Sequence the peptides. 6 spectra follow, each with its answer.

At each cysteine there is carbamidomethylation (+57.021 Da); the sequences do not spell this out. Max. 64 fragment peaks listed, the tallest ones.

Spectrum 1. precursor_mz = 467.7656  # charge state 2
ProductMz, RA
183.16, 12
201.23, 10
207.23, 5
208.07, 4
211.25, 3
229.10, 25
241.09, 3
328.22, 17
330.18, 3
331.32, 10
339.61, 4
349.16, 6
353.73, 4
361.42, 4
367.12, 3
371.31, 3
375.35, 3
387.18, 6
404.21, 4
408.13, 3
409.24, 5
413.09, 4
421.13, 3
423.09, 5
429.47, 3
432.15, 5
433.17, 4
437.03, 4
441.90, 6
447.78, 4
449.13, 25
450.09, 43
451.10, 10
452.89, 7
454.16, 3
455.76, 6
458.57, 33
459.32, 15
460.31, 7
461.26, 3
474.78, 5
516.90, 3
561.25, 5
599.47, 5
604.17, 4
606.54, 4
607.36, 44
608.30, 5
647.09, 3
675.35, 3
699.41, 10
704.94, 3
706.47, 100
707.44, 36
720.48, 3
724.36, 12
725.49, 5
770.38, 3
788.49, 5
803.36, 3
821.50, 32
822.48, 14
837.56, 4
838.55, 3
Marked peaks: 331.32 [y3], 607.36 [y5], 706.47 [y6], 821.50 [y7], 229.10 [b2], 328.22 [b3], 675.35 [b6], 788.49 [b7], 770.38 [b7-H2O], 201.23 [a2], 458.57 [precursor-H2O++], 608.30 [y5 isotope], 707.44 [y6 isotope], 822.48 [y7 isotope]
Sequence: IDVFEAIK, probability 99%
Modifications: none | Monoisotopic mass: 933.5171 Da | Error: -0.5 ppm | Share of listed intensity explained: 53%

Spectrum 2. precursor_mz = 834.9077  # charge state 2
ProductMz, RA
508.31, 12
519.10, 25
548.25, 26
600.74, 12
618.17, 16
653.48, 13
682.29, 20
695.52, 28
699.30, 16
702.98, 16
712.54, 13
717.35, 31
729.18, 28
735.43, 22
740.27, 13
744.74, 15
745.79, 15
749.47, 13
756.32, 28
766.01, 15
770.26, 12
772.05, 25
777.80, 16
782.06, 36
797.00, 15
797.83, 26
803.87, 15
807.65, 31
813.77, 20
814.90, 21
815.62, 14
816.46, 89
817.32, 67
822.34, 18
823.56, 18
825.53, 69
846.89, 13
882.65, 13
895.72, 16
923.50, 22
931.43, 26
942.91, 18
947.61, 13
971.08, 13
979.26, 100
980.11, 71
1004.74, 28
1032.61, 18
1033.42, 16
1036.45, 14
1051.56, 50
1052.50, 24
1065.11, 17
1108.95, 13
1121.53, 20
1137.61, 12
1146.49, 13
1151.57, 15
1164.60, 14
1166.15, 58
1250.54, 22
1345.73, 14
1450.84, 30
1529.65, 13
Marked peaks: 548.25 [y4], 695.52 [y5], 923.50 [y7], 1051.56 [y8], 1164.60 [y9], 1450.84 [y12], 618.17 [b6], 1121.53 [b10], 1250.54 [b11], 1345.73 [b12-H2O], 825.53 [precursor-H2O++], 1052.50 [y8 isotope]
Sequence: AM(ox)ASQIQDLFELMR, probability 99%
Modifications: oxidation on M2 | Monoisotopic mass: 1667.8011 Da | Error: -0.2 ppm | Share of listed intensity explained: 21%

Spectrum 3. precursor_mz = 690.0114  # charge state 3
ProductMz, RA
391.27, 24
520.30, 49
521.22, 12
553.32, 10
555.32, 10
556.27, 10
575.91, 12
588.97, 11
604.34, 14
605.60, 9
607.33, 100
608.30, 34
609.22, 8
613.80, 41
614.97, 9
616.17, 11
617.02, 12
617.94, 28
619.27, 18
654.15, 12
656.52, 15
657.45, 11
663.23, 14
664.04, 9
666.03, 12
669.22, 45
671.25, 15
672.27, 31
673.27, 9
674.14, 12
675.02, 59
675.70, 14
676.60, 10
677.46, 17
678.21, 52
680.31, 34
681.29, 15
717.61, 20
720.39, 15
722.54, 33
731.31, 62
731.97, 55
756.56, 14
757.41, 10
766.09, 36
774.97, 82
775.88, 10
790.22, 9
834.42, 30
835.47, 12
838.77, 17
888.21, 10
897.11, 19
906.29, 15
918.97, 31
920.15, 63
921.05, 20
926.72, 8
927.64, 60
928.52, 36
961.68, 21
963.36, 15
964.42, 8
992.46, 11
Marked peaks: 520.30 [y4], 607.33 [y5], 720.39 [y6], 834.42 [y7], 963.36 [y8], 992.46 [b10], 553.32 [b11++], 617.94 [b12++], 675.02 [b13++], 731.31 [b14++], 774.97 [b15++], 897.11 [b17++], 961.68 [b18++ or y18-H2O++], 521.22 [y4 isotope], 608.30 [y5 isotope], 835.47 [y7 isotope], 964.42 [y8 isotope]
Sequence: KGVEGFATSDLENLSPFEK, probability 99%
Modifications: none | Monoisotopic mass: 2067.0161 Da | Error: -1.8 ppm | Share of listed intensity explained: 37%

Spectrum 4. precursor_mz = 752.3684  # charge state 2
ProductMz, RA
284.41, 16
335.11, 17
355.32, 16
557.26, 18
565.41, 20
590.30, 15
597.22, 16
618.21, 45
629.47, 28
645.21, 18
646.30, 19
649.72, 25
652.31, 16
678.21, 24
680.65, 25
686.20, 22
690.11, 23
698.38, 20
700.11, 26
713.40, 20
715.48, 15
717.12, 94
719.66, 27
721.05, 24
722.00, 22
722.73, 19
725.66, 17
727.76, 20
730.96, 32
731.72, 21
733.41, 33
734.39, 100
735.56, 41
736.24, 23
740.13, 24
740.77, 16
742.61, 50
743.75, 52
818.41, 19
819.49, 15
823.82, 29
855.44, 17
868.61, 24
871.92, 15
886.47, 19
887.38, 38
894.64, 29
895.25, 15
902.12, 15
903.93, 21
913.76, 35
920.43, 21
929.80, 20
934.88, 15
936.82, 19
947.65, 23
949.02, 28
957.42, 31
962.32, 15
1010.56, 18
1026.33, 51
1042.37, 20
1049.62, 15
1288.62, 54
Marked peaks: 618.21 [y6], 818.41 [y8], 947.65 [y9], 1288.62 [y12], 557.26 [b5], 686.20 [b6], 886.47 [b8], 957.42 [b9], 713.40 [y7-H2O], 1010.56 [b10-H2O]
Sequence: SQNNLESIAADVDK, probability 90%
Modifications: none | Monoisotopic mass: 1502.7213 Da | Error: +0.7 ppm | Share of listed intensity explained: 16%

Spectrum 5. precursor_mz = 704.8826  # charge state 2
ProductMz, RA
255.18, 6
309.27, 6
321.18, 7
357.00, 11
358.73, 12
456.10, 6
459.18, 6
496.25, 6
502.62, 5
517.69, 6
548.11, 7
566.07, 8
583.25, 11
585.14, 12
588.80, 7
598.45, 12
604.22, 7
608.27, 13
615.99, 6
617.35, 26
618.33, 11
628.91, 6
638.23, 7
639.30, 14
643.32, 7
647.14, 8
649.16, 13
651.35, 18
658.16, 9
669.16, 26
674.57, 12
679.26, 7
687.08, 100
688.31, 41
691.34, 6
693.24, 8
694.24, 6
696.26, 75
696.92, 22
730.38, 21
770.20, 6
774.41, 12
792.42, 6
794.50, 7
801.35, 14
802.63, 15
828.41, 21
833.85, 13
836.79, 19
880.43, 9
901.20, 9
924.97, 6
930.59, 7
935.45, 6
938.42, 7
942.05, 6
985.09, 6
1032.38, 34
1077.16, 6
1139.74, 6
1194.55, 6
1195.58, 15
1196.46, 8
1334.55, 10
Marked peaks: 617.35 [y5], 730.38 [y6], 801.35 [y7], 930.59 [y8], 1194.55 [y10], 608.27 [b5], 679.26 [b6], 792.42 [b7], 774.41 [b7-H2O], 651.35 [a6], 696.26 [precursor-H2O++], 618.33 [y5 isotope]
Sequence: ITYTEAIDILEK, probability 99%
Modifications: none | Monoisotopic mass: 1407.7497 Da | Error: +0.7 ppm | Share of listed intensity explained: 25%

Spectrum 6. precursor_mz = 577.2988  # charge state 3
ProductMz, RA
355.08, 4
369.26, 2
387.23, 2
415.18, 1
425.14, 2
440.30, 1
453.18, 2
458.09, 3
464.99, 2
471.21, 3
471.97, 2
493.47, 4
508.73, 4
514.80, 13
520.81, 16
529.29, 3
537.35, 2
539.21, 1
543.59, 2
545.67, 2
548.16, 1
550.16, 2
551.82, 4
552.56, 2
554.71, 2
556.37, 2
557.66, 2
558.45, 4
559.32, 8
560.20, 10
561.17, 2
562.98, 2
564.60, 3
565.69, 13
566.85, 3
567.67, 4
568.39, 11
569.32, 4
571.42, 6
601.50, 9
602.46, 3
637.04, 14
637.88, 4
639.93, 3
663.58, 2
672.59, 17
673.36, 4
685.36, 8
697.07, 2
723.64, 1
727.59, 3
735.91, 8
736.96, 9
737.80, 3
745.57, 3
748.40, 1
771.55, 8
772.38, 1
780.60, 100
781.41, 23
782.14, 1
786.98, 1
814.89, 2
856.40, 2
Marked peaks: 493.47 [y9++], 601.50 [y11++], 637.04 [y12++], 672.59 [y13++], 736.96 [y14++], 780.60 [y15++], 520.81 [y15+++], 387.23 [b4], 458.09 [b5], 529.29 [b6], 735.91 [b15++]
Sequence: GISEAASEGVLHTAM(ox)IK, probability 99%
Modifications: oxidation on M15 | Monoisotopic mass: 1728.8716 Da | Error: +1.7 ppm | Share of listed intensity explained: 47%

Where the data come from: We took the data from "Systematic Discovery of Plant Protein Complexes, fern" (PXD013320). The sample originates from Ceratopteris richardii. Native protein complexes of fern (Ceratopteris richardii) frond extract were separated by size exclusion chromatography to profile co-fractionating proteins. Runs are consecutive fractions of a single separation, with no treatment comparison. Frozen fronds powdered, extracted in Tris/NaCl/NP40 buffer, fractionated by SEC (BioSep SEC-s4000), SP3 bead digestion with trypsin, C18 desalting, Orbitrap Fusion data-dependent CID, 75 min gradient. Digestion was done with trypsin. Source instrument: Orbitrap Fusion. Low-resolution MS/MS; allow 0.5 m/z on fragment masses.